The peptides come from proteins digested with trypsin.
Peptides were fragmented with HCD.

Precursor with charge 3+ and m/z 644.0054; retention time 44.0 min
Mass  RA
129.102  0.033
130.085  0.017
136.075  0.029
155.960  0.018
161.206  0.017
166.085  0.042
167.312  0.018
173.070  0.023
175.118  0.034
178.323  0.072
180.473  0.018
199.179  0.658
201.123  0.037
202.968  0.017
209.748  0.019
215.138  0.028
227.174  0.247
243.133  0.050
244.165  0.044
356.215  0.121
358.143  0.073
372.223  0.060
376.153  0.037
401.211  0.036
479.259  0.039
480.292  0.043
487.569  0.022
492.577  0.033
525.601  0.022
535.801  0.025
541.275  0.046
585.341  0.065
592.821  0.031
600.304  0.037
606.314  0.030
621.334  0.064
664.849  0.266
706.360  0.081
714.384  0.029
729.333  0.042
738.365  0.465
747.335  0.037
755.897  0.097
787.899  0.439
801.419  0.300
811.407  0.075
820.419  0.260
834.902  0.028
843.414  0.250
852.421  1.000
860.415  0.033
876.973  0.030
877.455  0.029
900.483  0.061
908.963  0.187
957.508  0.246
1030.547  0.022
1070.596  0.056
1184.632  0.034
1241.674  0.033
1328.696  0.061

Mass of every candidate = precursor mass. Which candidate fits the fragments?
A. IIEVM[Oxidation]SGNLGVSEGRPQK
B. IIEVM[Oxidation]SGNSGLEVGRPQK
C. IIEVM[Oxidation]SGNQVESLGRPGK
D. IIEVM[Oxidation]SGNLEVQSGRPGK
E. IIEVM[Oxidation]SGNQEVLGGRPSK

(A)
In terms of matched b and y ions, the counts are 23 for A, 17 for B, 15 for C, 17 for D and 15 for E.

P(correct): 99%
Fragment matches:
m/z 129.102: y1-18
m/z 130.085: y1-17
m/z 199.179: a2
m/z 215.138: int IE-28
m/z 227.174: b2
m/z 243.133: int IE
m/z 356.215: b3
m/z 358.143: int EVM[Oxidation]-18
m/z 372.223: y3
m/z 376.153: int EVM[Oxidation]
m/z 401.211: y7(2+)
m/z 479.259: y9(2+)
m/z 525.601: y15(3+)
m/z 535.801: y10(2+)
m/z 585.341: y5
m/z 592.821: y11(2+)
m/z 606.314: y17(3+)
m/z 621.334: y12(2+)
m/z 664.849: y13(2+)
m/z 714.384: y6
m/z 738.365: y14(2+)
m/z 755.897: y15-64(2+)
m/z 787.899: y15(2+)
m/z 801.419: y7
m/z 820.419: y16-64(2+)
m/z 843.414: y16-18(2+)
m/z 852.421: y16(2+)
m/z 860.415: b8
m/z 900.483: y8
m/z 908.963: y17(2+)
m/z 957.508: y9
m/z 1070.596: y10
m/z 1184.632: y11
m/z 1241.674: y12
m/z 1328.696: y13